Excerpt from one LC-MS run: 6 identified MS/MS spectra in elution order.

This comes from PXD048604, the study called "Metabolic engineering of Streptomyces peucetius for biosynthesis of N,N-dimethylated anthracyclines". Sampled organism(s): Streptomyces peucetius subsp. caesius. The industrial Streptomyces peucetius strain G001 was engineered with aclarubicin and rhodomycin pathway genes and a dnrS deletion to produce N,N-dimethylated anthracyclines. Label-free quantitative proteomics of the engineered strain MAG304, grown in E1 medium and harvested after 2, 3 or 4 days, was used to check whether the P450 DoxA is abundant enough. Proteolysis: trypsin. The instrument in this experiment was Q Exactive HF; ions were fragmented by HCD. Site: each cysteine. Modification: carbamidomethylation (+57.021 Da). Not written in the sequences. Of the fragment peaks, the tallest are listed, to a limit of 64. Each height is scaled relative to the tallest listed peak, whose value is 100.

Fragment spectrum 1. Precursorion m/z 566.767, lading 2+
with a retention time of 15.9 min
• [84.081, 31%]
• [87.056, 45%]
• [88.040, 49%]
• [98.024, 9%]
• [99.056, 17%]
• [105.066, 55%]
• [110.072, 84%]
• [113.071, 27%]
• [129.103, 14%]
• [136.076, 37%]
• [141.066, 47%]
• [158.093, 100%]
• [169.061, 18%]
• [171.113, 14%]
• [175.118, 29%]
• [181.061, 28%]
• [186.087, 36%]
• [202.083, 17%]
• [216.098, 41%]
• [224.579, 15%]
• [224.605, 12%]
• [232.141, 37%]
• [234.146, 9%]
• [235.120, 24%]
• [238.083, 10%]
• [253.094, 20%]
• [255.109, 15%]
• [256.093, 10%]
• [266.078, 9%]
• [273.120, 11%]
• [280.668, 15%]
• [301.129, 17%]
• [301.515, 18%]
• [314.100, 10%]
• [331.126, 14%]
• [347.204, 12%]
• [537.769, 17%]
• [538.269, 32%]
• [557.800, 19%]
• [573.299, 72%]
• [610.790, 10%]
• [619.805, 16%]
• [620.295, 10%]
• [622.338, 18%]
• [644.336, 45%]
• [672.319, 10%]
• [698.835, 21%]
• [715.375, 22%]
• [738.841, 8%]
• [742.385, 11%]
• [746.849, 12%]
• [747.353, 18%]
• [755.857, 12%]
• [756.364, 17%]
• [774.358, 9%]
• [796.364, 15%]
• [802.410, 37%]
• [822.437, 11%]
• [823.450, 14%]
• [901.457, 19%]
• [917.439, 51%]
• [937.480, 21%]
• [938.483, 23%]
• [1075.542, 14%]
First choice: SQDSAAPETAR
Confidence in the match: 0.99
Lower-ranked matches: none in contention
Explained peaks:
175.118	y1+
347.204	y3+
573.299	y5+
644.336	y6+
715.375	y7+
802.410	y8+
917.439	y9+
216.098	b2+
331.126	b3+
158.093	y1-NH3+
314.100	b3-NH3+
88.040	immonium D

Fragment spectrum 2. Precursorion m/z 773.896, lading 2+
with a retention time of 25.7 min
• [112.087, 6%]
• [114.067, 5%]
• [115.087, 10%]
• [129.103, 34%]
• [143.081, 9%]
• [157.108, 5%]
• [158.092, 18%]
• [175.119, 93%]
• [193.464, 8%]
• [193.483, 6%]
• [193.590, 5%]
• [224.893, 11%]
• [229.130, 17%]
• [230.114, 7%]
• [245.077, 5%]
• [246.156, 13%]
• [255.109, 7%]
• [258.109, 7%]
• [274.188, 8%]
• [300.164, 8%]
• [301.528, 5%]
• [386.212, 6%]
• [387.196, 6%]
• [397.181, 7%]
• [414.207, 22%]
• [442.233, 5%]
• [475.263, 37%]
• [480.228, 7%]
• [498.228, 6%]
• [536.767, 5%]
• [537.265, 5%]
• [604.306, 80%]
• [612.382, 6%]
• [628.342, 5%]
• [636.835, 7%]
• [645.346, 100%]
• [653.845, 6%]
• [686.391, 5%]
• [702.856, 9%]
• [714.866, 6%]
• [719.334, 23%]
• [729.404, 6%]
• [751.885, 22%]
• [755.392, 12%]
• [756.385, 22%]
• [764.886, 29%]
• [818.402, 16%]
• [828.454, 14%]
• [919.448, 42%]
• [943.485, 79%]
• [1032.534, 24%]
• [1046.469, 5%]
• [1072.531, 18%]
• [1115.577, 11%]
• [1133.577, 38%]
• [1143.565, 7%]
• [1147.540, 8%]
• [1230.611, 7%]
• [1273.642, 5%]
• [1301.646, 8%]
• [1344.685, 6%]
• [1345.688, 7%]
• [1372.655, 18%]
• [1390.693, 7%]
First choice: AADRTLTVDEASAAR
Confidence in the match: 0.99
Lower-ranked matches: none in contention
Explained peaks:
175.119	y1+
246.156	y2+
475.263	y5+
604.306	y6+
719.334	y7+
818.402	y8+
919.448	y9+
1032.534	y10+
1133.577	y11+
645.346	y12++
702.856	y13++
143.081	b2+
258.109	b3+
414.207	b4+
628.342	b6+
828.454	b8+
943.485	b9+
1072.531	b10+
536.767	b10++
1143.565	b11+
1301.646	b13+
157.108	y1-H2O+
158.092	y1-NH3+
229.130	y2-NH3+
300.164	y3-NH3+
386.212	y4-H2O+
387.196	y4-NH3+
1115.577	y11-H2O+
636.835	y12-NH3++
397.181	b4-NH3+
498.228	b5-NH3+
115.087	a2+
230.114	a3+
1273.642	a13+
764.886	prec-H2O++
245.077	internal DE
112.087	immonium R-NH3
537.265	b10++ isotope

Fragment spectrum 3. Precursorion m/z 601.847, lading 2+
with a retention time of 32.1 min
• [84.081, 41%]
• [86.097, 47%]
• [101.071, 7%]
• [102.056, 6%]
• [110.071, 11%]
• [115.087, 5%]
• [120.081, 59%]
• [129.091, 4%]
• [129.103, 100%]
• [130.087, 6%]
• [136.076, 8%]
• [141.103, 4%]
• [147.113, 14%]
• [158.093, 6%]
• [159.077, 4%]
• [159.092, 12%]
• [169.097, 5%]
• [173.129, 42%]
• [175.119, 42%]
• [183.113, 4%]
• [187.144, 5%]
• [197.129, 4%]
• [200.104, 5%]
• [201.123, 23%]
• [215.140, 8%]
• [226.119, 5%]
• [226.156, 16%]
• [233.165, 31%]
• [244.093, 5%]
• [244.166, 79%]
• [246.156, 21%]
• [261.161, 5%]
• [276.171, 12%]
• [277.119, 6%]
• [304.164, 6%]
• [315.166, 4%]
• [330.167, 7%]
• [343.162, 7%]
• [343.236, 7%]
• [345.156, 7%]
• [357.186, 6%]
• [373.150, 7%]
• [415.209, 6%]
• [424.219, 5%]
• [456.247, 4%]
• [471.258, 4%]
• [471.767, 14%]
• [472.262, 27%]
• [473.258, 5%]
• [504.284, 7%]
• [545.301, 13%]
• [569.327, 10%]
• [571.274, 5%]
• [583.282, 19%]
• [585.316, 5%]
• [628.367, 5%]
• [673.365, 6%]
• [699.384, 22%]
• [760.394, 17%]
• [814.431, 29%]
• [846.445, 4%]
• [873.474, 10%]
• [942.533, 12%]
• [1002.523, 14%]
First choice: IFKDAGVEVPK
Confidence in the match: 0.99
Lower-ranked matches: none in contention
Explained peaks:
147.113	y1+
244.166	y2+
343.236	y3+
628.367	y6+
814.431	y8+
942.533	y9+
471.767	y9++
545.301	y10++
261.161	b2+
504.284	b4+
129.103	y1-H2O+
130.087	y1-NH3+
226.156	y2-H2O+
471.258	b9-H2O++
233.165	a2+
244.093	internal DAG
315.166	internal KDA
343.162	internal DAGV
84.081	immonium K-NH3
86.097	immonium L/I
102.056	immonium E
120.081	immonium F

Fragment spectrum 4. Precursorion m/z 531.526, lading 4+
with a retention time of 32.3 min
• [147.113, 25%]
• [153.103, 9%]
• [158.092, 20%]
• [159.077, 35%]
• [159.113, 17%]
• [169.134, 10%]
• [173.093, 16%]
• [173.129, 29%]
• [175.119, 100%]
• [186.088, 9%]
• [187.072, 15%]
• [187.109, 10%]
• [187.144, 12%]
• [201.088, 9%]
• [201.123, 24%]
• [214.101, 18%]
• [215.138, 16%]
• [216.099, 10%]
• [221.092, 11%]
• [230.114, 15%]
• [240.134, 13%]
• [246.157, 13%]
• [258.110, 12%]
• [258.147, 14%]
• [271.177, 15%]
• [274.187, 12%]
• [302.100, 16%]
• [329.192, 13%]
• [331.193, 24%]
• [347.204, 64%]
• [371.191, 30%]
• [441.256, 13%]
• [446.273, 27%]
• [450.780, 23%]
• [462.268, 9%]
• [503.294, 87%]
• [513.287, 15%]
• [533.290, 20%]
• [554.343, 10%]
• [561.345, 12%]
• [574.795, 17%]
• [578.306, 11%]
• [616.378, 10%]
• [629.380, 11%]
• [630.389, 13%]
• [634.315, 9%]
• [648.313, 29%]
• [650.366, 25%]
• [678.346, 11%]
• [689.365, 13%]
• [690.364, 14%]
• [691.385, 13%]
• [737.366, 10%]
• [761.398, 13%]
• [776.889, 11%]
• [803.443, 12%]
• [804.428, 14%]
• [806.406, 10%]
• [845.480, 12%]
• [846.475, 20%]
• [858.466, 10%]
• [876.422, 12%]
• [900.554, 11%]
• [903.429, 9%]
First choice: VTGAELKDRTDGTEFGVTAR
Confidence in the match: 0.90
Lower-ranked matches: none in contention
Explained peaks:
175.119	y1+
246.157	y2+
347.204	y3+
446.273	y4+
503.294	y5+
650.366	y6+
776.889	y14++
201.123	b2+
258.147	b3+
737.366	b14++
158.092	y1-NH3+
329.192	y3-H2O+
761.398	y7-H2O+
240.134	b3-H2O+
173.129	a2+
230.114	internal TGA
258.110	internal GAE
371.191	internal GAEL

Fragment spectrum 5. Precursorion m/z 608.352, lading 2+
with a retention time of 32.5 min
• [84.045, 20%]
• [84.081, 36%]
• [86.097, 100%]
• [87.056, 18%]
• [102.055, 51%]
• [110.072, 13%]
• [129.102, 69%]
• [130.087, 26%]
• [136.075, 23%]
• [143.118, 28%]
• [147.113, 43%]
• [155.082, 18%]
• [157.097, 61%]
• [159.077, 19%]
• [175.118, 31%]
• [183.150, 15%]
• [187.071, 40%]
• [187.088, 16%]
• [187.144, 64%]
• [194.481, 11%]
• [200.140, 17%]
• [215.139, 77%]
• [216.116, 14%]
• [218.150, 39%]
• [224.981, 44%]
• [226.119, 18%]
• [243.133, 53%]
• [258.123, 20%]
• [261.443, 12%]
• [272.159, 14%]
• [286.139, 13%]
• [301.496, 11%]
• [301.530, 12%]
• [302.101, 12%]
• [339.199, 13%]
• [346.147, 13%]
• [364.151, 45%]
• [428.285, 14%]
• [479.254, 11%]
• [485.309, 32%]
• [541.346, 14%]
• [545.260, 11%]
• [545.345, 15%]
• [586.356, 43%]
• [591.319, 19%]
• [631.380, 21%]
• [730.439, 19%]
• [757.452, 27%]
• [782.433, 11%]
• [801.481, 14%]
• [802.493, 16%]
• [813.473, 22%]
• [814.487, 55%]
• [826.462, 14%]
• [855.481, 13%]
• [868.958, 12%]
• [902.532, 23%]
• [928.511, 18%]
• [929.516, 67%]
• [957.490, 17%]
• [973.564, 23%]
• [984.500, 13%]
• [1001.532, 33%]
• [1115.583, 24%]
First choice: LEATAVQTVGVK
Confidence in the match: 0.99
Lower-ranked matches: none in contention
Explained peaks:
147.113	y1+
631.380	y6+
730.439	y7+
801.481	y8+
902.532	y9+
973.564	y10+
243.133	b2+
129.102	y1-H2O+
130.087	y1-NH3+
485.309	y5-H2O+
215.139	a2+
272.159	internal TAV
84.045	immonium E-H2O
84.081	immonium K-NH3
86.097	immonium L/I
102.055	immonium E

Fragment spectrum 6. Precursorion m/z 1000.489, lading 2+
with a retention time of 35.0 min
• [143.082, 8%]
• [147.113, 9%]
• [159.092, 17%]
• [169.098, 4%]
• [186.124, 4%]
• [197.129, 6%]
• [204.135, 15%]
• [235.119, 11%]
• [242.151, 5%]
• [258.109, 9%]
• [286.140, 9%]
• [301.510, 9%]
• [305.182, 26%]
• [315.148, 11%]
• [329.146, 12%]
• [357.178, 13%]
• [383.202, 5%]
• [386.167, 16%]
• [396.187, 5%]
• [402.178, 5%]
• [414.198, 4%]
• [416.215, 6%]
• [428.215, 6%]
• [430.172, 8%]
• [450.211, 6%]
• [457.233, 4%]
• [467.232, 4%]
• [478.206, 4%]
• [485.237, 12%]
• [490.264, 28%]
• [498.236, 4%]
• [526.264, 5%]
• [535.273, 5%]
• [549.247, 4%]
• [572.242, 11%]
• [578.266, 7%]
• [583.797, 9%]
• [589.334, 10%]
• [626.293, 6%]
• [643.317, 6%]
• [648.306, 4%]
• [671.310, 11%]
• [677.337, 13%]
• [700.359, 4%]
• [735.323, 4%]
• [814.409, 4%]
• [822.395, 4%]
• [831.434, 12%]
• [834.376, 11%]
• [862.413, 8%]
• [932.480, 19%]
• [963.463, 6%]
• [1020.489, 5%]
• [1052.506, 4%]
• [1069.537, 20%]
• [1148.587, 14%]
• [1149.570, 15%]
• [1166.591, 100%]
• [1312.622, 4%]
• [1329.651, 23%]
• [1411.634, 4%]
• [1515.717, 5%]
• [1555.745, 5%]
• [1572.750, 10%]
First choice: AAVDAGWYPHTNQVGQTGK
Confidence in the match: 0.99
Lower-ranked matches: none in contention
Explained peaks:
147.113	y1+
204.135	y2+
305.182	y3+
490.264	y5+
589.334	y6+
831.434	y8+
932.480	y9+
1069.537	y10+
535.273	y10++
1166.591	y11+
583.797	y11++
1329.651	y12+
1515.717	y13+
1572.750	y14+
822.395	y15++
143.082	b2+
242.151	b3+
357.178	b4+
428.215	b5+
485.237	b6+
671.310	b7+
834.376	b8+
1411.634	b13+
186.124	y2-H2O+
416.215	y4-NH3+
700.359	y7-NH3+
814.409	y8-NH3+
1052.506	y10-NH3+
526.264	y10-H2O++
1148.587	y11-H2O+
1149.570	y11-NH3+
1312.622	y12-NH3+
1555.745	y14-NH3+
467.232	b6-H2O+
643.317	a7+
235.119	internal PH
286.140	internal AVD
315.148	internal AGW
430.172	internal DAGW
450.211	internal PHTN
478.206	internal AGWY
578.266	internal PHTNQ
677.337	internal PHTNQV
159.092	immonium W